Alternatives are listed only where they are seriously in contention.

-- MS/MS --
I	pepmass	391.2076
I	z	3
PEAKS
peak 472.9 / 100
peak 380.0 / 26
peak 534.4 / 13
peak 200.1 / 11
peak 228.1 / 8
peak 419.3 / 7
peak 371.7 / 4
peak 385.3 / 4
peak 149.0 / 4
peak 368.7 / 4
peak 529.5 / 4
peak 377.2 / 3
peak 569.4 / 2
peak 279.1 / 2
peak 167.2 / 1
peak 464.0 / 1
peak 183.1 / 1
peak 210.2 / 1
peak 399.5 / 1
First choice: NIFHLQPM(ox)R 45% or NLFHLQPM(ox)R 45% or NIFHLQP(ox)MR 5%
Annotated peaks under the best match: y7 2+ 472.9, a2 200.1, b2 228.1, y3 419.3, precursor-H2O 3+ 385.3, y8 2+ 529.5, b6 2+ 377.2

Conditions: Source organism: Arabidopsis thaliana. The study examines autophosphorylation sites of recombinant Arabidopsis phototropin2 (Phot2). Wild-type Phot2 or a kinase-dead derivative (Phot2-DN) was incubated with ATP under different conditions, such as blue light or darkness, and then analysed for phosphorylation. Recorded for this sample: material: recombinant phototropin2 protein. The digesting enzyme was trypsin. Analysis was carried out on LTQ Orbitrap. MS2 resolution: low (0.5 m/z tolerance).